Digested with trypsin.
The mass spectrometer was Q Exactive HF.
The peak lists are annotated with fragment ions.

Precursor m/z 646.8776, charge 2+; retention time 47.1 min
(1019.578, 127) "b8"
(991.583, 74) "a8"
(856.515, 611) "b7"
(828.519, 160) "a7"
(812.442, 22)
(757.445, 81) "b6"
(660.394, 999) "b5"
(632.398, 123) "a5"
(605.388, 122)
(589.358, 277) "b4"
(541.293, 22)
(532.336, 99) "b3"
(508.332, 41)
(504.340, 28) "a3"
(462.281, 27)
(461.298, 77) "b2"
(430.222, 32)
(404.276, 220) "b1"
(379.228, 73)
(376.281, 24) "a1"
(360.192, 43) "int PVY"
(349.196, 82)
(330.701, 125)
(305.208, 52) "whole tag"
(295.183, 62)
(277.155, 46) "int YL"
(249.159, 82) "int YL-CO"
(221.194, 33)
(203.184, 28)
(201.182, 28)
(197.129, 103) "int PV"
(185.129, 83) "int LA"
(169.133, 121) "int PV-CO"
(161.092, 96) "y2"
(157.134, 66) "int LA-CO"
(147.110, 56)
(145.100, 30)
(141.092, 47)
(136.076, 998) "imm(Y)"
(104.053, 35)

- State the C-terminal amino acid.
  The residue is alanine (A).

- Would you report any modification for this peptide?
  Yes, the peptide is modified: an iTRAQ 8-plex tag on the N-terminus.

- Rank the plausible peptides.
  (+304.21)-VGAGAPVYLAA
Chance of being right: 99%